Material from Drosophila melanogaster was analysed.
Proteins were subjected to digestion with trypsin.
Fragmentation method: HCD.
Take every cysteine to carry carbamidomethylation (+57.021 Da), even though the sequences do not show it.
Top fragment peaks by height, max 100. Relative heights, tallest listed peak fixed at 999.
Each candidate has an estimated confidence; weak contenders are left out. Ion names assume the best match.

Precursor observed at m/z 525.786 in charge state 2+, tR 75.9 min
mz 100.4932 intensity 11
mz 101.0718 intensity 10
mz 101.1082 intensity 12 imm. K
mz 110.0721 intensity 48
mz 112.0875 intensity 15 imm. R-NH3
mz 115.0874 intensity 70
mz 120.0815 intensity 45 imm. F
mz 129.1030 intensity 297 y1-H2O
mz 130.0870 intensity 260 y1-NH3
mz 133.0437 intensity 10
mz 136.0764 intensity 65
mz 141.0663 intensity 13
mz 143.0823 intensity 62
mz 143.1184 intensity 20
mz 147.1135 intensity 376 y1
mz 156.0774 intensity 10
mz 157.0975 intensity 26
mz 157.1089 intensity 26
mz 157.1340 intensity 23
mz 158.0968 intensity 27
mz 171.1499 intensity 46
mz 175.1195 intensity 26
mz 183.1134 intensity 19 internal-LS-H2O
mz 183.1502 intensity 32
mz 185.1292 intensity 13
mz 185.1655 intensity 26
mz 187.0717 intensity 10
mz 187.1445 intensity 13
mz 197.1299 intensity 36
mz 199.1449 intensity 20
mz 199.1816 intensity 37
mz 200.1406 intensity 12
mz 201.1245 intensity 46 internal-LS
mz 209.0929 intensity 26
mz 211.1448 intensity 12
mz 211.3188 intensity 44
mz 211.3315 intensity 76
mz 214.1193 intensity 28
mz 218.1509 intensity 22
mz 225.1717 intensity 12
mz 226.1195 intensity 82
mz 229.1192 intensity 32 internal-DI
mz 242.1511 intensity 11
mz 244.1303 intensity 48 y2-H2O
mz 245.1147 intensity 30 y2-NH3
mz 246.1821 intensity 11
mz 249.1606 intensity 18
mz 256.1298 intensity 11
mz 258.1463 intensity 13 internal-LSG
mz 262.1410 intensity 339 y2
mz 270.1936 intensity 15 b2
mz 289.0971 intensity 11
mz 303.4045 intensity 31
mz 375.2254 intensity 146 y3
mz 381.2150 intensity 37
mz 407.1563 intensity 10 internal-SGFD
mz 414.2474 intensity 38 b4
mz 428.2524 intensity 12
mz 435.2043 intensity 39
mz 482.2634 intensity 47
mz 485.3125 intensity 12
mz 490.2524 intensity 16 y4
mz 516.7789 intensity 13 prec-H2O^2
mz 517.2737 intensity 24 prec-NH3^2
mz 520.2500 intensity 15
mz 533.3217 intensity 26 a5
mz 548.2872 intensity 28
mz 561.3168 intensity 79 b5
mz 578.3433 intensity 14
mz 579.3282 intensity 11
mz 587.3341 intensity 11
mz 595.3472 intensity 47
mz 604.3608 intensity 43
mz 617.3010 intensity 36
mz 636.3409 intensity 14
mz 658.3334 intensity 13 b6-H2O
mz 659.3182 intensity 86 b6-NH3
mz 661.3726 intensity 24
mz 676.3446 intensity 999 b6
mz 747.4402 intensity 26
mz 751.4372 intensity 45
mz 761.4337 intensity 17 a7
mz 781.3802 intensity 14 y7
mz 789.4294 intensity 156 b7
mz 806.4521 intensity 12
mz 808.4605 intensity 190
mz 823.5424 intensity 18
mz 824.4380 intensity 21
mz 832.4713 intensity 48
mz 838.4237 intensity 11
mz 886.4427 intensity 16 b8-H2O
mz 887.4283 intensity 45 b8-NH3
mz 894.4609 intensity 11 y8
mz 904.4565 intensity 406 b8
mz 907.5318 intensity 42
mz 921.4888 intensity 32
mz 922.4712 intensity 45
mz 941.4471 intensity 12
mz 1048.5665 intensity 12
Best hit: RLSGFDIDK 0.99
Mods: none
Molecular formula: C46H75N13O15
Intensity explained: 65%
Bond coverage: 7 of 8
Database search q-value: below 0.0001
Measured neutral mass: 1049.557 Da
Order not shown by the fragments: S3-G4